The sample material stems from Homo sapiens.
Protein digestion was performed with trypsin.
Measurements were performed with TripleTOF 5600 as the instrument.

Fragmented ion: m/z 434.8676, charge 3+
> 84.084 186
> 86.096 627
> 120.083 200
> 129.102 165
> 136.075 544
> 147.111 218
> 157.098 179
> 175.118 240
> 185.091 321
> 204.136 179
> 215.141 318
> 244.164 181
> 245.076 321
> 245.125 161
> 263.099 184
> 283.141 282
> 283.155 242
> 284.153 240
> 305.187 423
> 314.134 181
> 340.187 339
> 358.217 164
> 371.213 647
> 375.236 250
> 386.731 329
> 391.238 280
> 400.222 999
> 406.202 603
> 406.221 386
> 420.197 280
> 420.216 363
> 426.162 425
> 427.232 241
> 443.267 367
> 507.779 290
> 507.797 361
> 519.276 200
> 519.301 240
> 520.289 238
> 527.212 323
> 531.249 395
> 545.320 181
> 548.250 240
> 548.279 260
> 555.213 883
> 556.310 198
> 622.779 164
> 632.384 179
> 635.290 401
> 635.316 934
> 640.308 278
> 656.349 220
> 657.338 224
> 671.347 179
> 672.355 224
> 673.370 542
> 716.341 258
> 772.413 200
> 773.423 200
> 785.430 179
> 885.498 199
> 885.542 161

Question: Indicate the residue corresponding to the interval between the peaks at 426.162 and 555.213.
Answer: Taking the difference yields 129.051, in agreement with glutamate (E), residue mass 129.043.

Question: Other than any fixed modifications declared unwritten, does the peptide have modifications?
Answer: No.

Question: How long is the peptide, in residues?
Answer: 11 residues long.

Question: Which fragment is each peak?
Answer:
- y1 +K, 147.111
- y2 +G, 204.136
- y3 +T, 305.187
- y4 +D, 420.216
- y5 +Q, 548.279
- y6 +S, 635.290
- b3 +YFD, 426.162
- b4 +E, 555.213
- y1-H2O, 129.102
- y5-NH3, 531.249
- a2, 283.141
- immonium L/I, 86.096
- immonium F, 120.083
- immonium Y, 136.075

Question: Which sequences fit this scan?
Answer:
- YFDEISQDTGK, 0.99

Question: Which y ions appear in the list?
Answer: y1, y2, y3, y4, y5 and y6.

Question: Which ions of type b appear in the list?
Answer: b3 and b4.